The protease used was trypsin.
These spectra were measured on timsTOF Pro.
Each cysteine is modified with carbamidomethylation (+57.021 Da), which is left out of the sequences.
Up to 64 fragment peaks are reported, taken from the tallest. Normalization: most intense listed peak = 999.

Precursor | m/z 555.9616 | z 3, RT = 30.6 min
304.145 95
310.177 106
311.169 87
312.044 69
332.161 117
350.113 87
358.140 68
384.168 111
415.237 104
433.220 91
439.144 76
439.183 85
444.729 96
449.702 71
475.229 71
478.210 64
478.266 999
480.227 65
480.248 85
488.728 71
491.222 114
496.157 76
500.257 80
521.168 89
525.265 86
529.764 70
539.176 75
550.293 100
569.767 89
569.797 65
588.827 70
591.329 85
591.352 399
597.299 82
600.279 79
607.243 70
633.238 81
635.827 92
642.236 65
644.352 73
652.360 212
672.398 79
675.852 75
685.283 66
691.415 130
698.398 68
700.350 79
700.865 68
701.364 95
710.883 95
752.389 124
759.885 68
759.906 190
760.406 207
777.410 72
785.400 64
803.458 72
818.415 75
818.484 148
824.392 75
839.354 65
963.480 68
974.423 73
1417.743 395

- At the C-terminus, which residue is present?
  Lysine (K)

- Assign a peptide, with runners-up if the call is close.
  FTNQDNKQVLPAYK
Estimated confidence: near certain
Alternatives: none

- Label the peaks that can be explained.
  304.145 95 ?
310.177 106 y2
311.169 87 ?
312.044 69 ?
332.161 117 internal-PAY
350.113 87 ?
358.140 68 ?
384.168 111 ?
415.237 104 ?
433.220 91 ?
439.144 76 ?
439.183 85 ?
444.729 96 ?
449.702 71 ?
475.229 71 ?
478.210 64 ?
478.266 999 y4
480.227 65 ?
480.248 85 ?
488.728 71 b8++
491.222 114 b4
496.157 76 ?
500.257 80 ?
521.168 89 ?
525.265 86 ?
529.764 70 ?
539.176 75 ?
550.293 100 precursor-NH3+++
569.767 89 ?
569.797 65 ?
588.827 70 ?
591.329 85 ?
591.352 399 y5
597.299 82 ?
600.279 79 ?
607.243 70 ?
633.238 81 ?
635.827 92 ?
642.236 65 ?
644.352 73 ?
652.360 212 y11++
672.398 79 ?
675.852 75 ?
685.283 66 ?
691.415 130 ?
698.398 68 ?
700.350 79 ?
700.865 68 y12-NH3++
701.364 95 y12-NH3++ iso1
710.883 95 ?
752.389 124 ?
759.885 68 ?
759.906 190 y13++
760.406 207 y13++ iso1
777.410 72 ?
785.400 64 ?
803.458 72 ?
818.415 75 ?
818.484 148 y7
824.392 75 ?
839.354 65 ?
963.480 68 ?
974.423 73 ?
1417.743 395 y12

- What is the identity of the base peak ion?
  That peak, m/z 478.266, is y4: the last 4 residues (PAYK), charge 1+.

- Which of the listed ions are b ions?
  b4 and b8.

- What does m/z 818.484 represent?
  Ion: y7. m/z: 818.484. Corresponds to the last 7 residues (QVLPAYK), charge 1+.